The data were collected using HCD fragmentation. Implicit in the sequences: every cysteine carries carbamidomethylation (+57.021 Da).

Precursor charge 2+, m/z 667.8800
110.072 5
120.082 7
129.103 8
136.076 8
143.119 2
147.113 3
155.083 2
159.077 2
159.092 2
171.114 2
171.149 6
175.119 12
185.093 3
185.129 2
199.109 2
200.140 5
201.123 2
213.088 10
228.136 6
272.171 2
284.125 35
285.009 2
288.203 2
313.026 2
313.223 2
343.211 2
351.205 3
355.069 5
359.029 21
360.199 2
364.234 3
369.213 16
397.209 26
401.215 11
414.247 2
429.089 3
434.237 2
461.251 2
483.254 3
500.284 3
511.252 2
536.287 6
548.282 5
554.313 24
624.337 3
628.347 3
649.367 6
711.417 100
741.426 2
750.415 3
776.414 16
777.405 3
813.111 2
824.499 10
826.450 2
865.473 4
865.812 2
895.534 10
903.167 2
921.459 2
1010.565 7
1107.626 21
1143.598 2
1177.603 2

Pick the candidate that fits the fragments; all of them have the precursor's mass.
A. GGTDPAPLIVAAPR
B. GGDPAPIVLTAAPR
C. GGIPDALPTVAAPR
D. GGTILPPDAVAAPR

C = GGIPDALPTVAAPR. Matched b and y ion counts: 4 for A, 4 for B, 13 for C and 4 for D.

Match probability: 99%
Annotated peaks:
- 143.119: internal GI-CO
- 171.114: internal GI
- 175.119: y_1
- 185.093: internal PD-CO
- 185.129: internal AL
- 199.109: internal PT
- 200.140: a_3
- 201.123: internal TV
- 213.088: internal PD
- 228.136: b_3
- 272.171: y_2
- 284.125: internal PDA
- 343.211: y_3
- 369.213: internal PTVA
- 397.209: internal IPDA
- 414.247: y_4
- 483.254: a_6
- 511.252: b_6
- 554.313: y_11++
- 624.337: b_7
- 711.417: y_7
- 824.499: y_8
- 895.534: y_9
- 1010.565: y_10
- 1107.626: y_11